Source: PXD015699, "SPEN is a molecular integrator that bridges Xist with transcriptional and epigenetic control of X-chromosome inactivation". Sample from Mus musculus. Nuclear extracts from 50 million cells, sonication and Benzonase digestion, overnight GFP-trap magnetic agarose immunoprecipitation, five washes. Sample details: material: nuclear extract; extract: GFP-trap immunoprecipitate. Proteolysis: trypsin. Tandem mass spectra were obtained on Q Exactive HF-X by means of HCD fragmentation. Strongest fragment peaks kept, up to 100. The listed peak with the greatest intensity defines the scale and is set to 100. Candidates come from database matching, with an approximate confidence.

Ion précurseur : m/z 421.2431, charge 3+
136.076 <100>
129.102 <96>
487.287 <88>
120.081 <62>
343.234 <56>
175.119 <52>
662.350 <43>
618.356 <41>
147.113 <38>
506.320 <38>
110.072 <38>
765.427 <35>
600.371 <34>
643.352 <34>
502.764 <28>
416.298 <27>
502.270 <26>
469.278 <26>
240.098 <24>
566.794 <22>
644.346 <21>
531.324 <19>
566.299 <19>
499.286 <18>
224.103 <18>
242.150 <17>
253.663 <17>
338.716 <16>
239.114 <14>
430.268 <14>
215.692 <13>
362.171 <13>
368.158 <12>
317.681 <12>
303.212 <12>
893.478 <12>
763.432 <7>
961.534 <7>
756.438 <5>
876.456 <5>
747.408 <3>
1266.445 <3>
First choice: TAKPTYLGSPVK [very strong, 99%]
PTMs: none; Molecular formula: C58H96N14O17; Theoretical neutral mass: 1260.7078 Da; Precursor mass error: -0.3 ppm; Matched intensity: 47%; Bonds covered: 7 of 11; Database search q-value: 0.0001; Organism: Mus musculus; Measured neutral mass: 1260.707 Da
Ion assignments: y1 147.113, y3 343.234, y4 430.268, y5 487.287, y6 600.371, y7 763.432, y9 961.534, b5 499.286, b6 662.350, y1-H2O 129.102, y5-H2O 469.278, b6-H2O 644.346, PTY internal 362.171, immonium Y 136.076
Likely interfering peptide: IQQQFSDLKR [z=3] - y1 175.119, b2 242.150, y2 303.212, y3 416.298, y4 531.324, y5 618.356, y6 765.427, y7 893.478